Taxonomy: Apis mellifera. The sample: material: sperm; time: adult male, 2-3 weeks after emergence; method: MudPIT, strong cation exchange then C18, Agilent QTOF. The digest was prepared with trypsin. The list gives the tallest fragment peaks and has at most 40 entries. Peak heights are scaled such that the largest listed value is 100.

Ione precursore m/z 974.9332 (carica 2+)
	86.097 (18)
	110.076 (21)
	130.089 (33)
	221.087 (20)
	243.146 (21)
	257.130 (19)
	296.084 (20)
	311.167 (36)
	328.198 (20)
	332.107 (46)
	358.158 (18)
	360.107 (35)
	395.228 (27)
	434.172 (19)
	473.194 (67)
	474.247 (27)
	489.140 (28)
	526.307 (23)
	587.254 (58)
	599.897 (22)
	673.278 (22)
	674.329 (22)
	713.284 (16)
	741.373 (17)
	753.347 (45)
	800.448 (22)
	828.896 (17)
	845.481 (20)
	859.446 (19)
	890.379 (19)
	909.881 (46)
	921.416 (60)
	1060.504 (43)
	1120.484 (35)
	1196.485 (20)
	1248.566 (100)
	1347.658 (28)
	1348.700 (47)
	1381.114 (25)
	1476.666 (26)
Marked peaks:
753.347: y7
890.379: y8 +H
1060.504: y10 +GI
1248.566: y12 +GM
1347.658: y13 +V
674.329: y13++
1476.666: y14 +E
360.107: b3 +DDE
473.194: b4 +I
1196.485: b11
130.089: y1-NH3
587.254: y11-H2O++
332.107: a3
358.158: internal-DEI
86.097: immonium L/I
Candidate peptides:
1. DDEIEVGMGIHGEAGYEK - strong, 90%
PTMs: none
Molecular formula: C82H125N21O32S
Monoisotopic mass: 1947.8520 Da
Error: -0.1 ppm
Matched intensity: 47%